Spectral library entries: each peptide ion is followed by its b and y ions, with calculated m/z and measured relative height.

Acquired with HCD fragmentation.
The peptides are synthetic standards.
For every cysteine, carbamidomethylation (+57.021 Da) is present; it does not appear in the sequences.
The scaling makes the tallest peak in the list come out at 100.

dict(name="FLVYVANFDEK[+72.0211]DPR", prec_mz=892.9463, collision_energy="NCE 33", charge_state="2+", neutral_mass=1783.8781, peaks=[(175.119, 7, "y(1)"), (261.160, 40, "b(2)"), (272.172, 100, "y(2)"), (360.228, 18, "b(3)"), (387.199, 2, "y(3)"), (523.292, 5, "b(4)"), (587.315, 4, "y(4)"), (622.360, 1, "b(5)"), (631.804, 1, "y(10)++"), (693.397, 1, "b(6)"), (716.357, 9, "y(5)"), (831.384, 8, "y(6)"), (954.508, 1, "b(8)"), (978.453, 8, "y(7)"), (1092.496, 14, "y(8)"), (1163.533, 31, "y(9)"), (1198.578, 1, "b(10)"), (1262.601, 14, "y(10)"), (1425.664, 13, "y(11)"), (1524.733, 5, "y(12)")])

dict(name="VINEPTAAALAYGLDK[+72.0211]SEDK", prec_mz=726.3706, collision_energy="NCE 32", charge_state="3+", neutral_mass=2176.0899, peaks=[(147.113, 2, "y(1)"), (213.160, 21, "b(2)"), (262.140, 13, "y(2)"), (327.203, 17, "b(3)"), (391.182, 14, "y(3)"), (453.724, 17, "y(7)++"), (456.245, 7, "b(4)"), (478.214, 19, "y(4)"), (482.235, 11, "y(8)++"), (563.767, 20, "y(9)++"), (654.346, 4, "b(6)"), (678.330, 12, "y(5)"), (725.383, 21, "b(7)"), (726.864, 17, "y(13)++"), (793.357, 54, "y(6)"), (796.420, 30, "b(8)"), (867.457, 41, "b(9)"), (906.441, 15, "y(7)"), (958.486, 1, "b(18)++"), (963.463, 100, "y(8)"), (980.541, 1, "b(10)"), (1126.526, 51, "y(9)"), (1197.563, 20, "y(10)"), (1271.663, 1, "b(13)"), (1310.647, 10, "y(11)"), (1381.685, 4, "y(12)"), (1452.722, 6, "y(13)"), (1624.807, 2, "y(15)")])

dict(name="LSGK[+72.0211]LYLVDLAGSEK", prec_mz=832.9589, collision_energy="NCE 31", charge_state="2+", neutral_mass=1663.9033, peaks=[(147.113, 9, "y(1)"), (201.123, 24, "b(2)"), (258.145, 27, "b(3)"), (276.155, 7, "y(2)"), (363.187, 6, "y(3)"), (420.209, 32, "y(4)"), (458.261, 55, "b(4)"), (491.246, 19, "y(5)"), (571.345, 11, "b(5)"), (604.330, 22, "y(6)"), (604.332, 22, "y(11)++"), (719.357, 39, "y(7)"), (734.408, 9, "b(6)"), (818.425, 33, "y(8)"), (847.492, 1, "b(7)"), (931.509, 63, "y(9)"), (1061.588, 1, "b(9)"), (1094.573, 100, "y(10)"), (1174.672, 2, "b(10)"), (1207.657, 56, "y(11)"), (1302.730, 2, "b(12)"), (1389.762, 1, "b(13)"), (1407.773, 6, "y(12)"), (1464.794, 3, "y(13)"), (1551.826, 2, "y(14)")])

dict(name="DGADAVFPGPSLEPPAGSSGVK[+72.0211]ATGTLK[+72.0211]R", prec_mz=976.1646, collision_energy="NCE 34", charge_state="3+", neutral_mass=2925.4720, peaks=[(173.056, 4, "b(2)"), (175.119, 43, "y(1)"), (244.093, 14, "b(3)"), (359.120, 17, "b(4)"), (375.235, 19, "y(2)"), (430.157, 34, "b(5)"), (488.319, 23, "y(3)"), (529.225, 23, "b(6)"), (589.367, 13, "y(4)"), (646.388, 36, "y(5)"), (676.294, 16, "b(7)"), (747.436, 47, "y(6)"), (787.431, 6, "y(15)++"), (818.473, 76, "y(7)"), (835.957, 100, "y(16)++"), (1018.589, 60, "y(8)"), (1126.100, 8, "y(22)++"), (1174.679, 22, "y(10)"), (1256.579, 12, "b(13)"), (1261.711, 15, "y(11)"), (1348.743, 7, "y(12)"), (1405.765, 16, "y(13)"), (1476.802, 6, "y(14)"), (1573.854, 13, "y(15)"), (1670.907, 43, "y(16)")])

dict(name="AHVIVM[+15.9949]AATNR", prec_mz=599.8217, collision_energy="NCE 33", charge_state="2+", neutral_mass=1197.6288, peaks=[(175.119, 3, "y(1)"), (209.103, 100, "b(2)"), (289.162, 1, "y(2)"), (308.172, 63, "b(3)"), (390.210, 3, "y(3)"), (421.256, 10, "b(4)"), (461.247, 4, "y(4)"), (520.324, 5, "b(5)"), (532.284, 7, "y(5)"), (564.303, 7, "y(10)++"), (667.360, 2, "b(6)"), (679.319, 11, "y(6)"), (778.388, 16, "y(7)"), (891.472, 36, "y(8)"), (990.540, 28, "y(9)")])

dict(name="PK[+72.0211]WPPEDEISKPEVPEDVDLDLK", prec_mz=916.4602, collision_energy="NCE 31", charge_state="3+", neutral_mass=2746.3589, peaks=[(147.113, 21, "y(1)"), (260.197, 15, "y(2)"), (298.176, 100, "b(2)"), (302.171, 8, "y(5)++"), (461.719, 1, "b(7)++"), (484.255, 53, "b(3)"), (488.308, 15, "y(4)"), (522.266, 4, "y(9)++"), (526.240, 10, "b(8)++"), (581.308, 3, "b(4)"), (603.335, 15, "y(5)"), (626.298, 3, "b(10)++"), (636.322, 1, "y(11)++"), (684.848, 6, "y(12)++"), (702.403, 3, "y(6)"), (748.896, 2, "y(13)++"), (803.393, 11, "b(13)++"), (807.404, 9, "b(6)"), (817.430, 18, "y(7)"), (913.475, 1, "y(16)++"), (922.430, 3, "b(7)"), (946.473, 2, "y(8)"), (1023.489, 6, "b(17)++"), (1043.526, 23, "y(9)"), (1051.473, 9, "b(8)"), (1084.036, 2, "y(19)++"), (1130.536, 4, "b(19)++"), (1132.563, 50, "y(20)++"), (1142.594, 4, "y(10)"), (1225.602, 15, "y(21)++"), (1251.589, 3, "b(10)"), (1271.637, 2, "y(11)"), (1325.660, 2, "y(22)++"), (1368.689, 29, "y(12)"), (1379.684, 5, "b(11)"), (1476.737, 1, "b(12)"), (1496.784, 2, "y(13)"), (1583.816, 5, "y(14)"), (1605.780, 1, "b(13)")])